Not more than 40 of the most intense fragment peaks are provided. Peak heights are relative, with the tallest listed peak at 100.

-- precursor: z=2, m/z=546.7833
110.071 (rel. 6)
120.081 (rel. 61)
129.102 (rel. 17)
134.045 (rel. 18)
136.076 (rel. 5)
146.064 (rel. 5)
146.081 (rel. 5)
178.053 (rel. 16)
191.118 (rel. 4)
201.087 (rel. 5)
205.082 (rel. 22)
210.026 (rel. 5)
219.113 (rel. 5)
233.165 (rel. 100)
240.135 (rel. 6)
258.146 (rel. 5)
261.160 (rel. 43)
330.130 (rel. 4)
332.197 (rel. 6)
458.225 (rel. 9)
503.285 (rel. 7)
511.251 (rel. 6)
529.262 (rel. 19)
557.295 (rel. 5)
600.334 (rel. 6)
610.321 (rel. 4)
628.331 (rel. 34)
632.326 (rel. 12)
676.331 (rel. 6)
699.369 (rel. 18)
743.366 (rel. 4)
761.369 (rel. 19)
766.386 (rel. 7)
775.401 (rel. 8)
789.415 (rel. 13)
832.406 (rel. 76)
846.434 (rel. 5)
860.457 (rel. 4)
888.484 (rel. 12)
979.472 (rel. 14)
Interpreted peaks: y1 (134.045); y2 (205.082); y5 (503.285); y6 (632.326); y7 (761.369); y8 (832.406); y9 (979.472); b2 (261.160); b3 (332.197); b7 (789.415); b8 (888.484); a2 (233.165); internal FA-CO (191.118); internal AE (201.087); internal FA (219.113); internal EK-H2O (240.135); internal EK (258.146); internal AEE (330.130); internal AEEK (458.225); imm. F (120.081)
Putative peptide: LFAEEKAVAD
Match probability: 99%
Could also be: none found
Chemical formula: C49H77N11O17; Calculated mass: 1091.5499 Da; Error: +2.0 ppm; Intensity explained: 71%; Bond coverage: 8 of 9; Source protein: Polymeric immunoglobulin receptor (PIGR, P01833); Taxon: Homo sapiens; Precursor neutral mass: 1091.552 Da; Residues the ladder does not order: K6-A7

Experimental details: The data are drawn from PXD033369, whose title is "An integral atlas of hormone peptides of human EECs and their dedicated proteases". The sample was obtained from Homo sapiens. Lysates: urea lysis, methanol/chloroform peptide extraction; supernatants acidified. Reduction/alkylation, Oasis HLB SPE. Nano-LC C18 (Poroshell 50 cm), 95 min gradient, Orbitrap Exploris 480 DDA, stepped HCD. Experimental condition: genotype: wild type. Enzyme: none (no digestion step). MS used: Orbitrap Exploris 480.